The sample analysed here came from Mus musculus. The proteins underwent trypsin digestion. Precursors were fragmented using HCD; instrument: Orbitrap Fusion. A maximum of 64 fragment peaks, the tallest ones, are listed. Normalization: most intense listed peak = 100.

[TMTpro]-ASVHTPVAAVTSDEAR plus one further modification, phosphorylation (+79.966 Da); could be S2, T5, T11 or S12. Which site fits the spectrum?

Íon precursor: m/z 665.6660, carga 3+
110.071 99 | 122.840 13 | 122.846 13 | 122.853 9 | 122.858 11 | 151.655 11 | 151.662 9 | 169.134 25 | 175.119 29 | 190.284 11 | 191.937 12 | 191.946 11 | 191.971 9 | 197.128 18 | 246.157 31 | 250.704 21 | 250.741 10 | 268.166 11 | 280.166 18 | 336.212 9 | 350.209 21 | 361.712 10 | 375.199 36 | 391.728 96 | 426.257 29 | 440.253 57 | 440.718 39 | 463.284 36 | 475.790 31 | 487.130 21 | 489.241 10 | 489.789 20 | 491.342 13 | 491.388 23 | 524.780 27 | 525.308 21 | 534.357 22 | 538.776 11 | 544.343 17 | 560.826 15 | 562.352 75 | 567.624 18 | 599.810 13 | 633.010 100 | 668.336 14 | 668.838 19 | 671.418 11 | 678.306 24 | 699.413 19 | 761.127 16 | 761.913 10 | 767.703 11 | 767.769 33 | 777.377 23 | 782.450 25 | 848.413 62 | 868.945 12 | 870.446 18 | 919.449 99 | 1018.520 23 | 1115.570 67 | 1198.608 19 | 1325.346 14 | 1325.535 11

When tested against b4(2+) at 350.209, b2 at 463.284 and b3 at 562.352, the placement at T5 holds and the placement at S2 does not. It is T5, and not T11, that fits y8 at 848.413, y9 at 919.449 and y11 at 1115.570. The fragment evidence, y8 at 848.413, y9 at 919.449 and y11 at 1115.570, agrees with T5 but not with S12. site: T5 | peptide: [TMTpro]-ASVHT[Phospho]PVAAVTSDEAR.

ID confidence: very high
Ions assigned: 110.071 is imm(H), 169.134 is int. PV-CO, 175.119 is y1, 197.128 is int. PV, 246.157 is y2, 268.166 is int. PVA, 350.209 is b4(2+), 375.199 is y3, 391.728 is b5-H3PO4(2+), 440.253 is b6-H3PO4(2+), 440.718 is b5(2+), 463.284 is b2, 489.241 is b6(2+), 489.789 is b7-H3PO4(2+), 525.308 is b8-H3PO4(2+), 534.357 is a3, 538.776 is b7(2+), 544.343 is b3-H2O, 560.826 is b9-H3PO4(2+), 562.352 is b3, 599.810 is y12-H3PO4(2+), 633.010 is p-H3PO4(3+), 668.336 is y13-H3PO4(2+), 668.838 is y13-H3PO4(2+) 13C, 671.418 is a4, 678.306 is y6, 699.413 is b4, 761.913 is b13-H3PO4(2+), 777.377 is y7, 782.450 is b5-H3PO4, 848.413 is y8, 919.449 is y9, 1018.520 is y10, 1115.570 is y11, 1198.608 is y12-H3PO4